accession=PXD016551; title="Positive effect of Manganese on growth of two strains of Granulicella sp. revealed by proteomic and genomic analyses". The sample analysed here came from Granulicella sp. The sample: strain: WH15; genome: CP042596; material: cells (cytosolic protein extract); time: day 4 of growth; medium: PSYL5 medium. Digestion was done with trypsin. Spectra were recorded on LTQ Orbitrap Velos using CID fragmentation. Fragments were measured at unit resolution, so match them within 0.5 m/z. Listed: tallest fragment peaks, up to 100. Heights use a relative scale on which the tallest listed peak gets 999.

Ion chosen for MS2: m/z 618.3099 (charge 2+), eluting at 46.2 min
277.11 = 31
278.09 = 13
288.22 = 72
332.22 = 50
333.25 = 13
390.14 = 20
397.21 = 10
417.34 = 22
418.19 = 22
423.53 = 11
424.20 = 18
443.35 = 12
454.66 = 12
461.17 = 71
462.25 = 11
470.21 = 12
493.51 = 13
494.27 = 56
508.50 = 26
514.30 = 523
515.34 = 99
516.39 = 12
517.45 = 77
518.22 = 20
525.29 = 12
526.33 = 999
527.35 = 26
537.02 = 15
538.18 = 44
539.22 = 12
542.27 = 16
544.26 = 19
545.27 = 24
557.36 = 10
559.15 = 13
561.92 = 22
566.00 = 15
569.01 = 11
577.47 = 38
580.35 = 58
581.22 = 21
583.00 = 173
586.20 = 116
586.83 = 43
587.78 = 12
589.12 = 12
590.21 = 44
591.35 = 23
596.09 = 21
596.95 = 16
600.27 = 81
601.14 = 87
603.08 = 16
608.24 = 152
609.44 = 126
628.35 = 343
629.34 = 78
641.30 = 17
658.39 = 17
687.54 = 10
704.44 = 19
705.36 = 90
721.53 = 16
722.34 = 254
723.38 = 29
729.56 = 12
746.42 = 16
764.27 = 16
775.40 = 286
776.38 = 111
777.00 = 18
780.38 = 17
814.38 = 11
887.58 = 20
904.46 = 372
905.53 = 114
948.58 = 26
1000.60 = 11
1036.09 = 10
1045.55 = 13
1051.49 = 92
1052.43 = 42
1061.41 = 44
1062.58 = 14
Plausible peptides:
  ALM(ox)EFNPELR, 99%
Elemental formula: C54H86N14O17S | Monoisotopic mass: 1234.6016 Da | Explained intensity: 74% | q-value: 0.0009 | Measured neutral mass: 1234.605 Da | Stretches of unproven order: none
Matched peaks: 288.22: y(2); 332.22: b(3); 417.34: y(3); 461.17: b(4); 462.25: b(4) M+1; 514.30: y(4); 515.34: y(4) M+1; 526.33: y(8)(2+); 580.35: a(5); 583.00: y(9)(2+); 590.21: b(5)-H2O; 608.24: b(5); 628.35: y(5); 629.34: y(5) M+1; 705.36: b(6)-NH3; 722.34: b(6); 723.38: b(6) M+1; 775.40: y(6); 776.38: y(6) M+1; 904.46: y(7); 905.53: y(7) M+1; 1051.49: y(8); 1052.43: y(8) M+1; 1061.41: b(9); 1062.58: b(9) M+1